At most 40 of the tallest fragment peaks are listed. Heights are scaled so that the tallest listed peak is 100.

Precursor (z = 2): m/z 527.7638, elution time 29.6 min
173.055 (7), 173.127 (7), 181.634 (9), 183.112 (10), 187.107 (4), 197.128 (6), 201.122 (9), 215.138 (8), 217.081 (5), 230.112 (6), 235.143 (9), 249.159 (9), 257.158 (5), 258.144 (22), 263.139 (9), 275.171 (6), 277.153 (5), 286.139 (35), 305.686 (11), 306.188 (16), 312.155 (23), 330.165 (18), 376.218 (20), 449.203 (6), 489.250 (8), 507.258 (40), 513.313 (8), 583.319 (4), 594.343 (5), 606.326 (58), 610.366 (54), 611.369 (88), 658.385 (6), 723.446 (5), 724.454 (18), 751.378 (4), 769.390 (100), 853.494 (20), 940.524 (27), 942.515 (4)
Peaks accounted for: {"173.06": "b2", "230.11": "internal-TQ", "235.14": "internal-YV-28", "249.16": "internal-LY-28", "257.16": "y2-18", "258.14": "a3", "263.14": "internal-YV", "275.17": "y2", "277.15": "internal-LY", "286.14": "b3", "376.22": "y3", "449.20": "b4", "489.25": "y4-18", "507.26": "y4", "606.33": "y5", "751.38": "y6-18", "769.39": "y6"}
Sequence: DGLYVMTQK
How sure: very high, 99%
Modified residues: none; Calculated monoisotopic mass: 1053.5165 Da; Precursor error: -3.3 ppm; Backbone bonds with an ion: 6 of 8; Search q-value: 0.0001; Source protein: Cysteine proteinase 1, mitochondrial (LAP3, Q01532)
Likely co-fragmented peptide: ISELPPQIR (2+, m/z 526.81): b2 201.12, b3 330.17, y4 513.31, y5 610.37, y6 723.45

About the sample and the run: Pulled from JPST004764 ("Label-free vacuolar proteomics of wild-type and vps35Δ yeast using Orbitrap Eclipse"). The sample originates from Saccharomyces cerevisiae. Experimental condition: strain: BY4741; material: isolated vacuoles; genotype: vps35 deletion; time: stationary phase. Peptides were produced with trypsin as the protease. Spectra from Orbitrap Eclipse, fragmentation method HCD.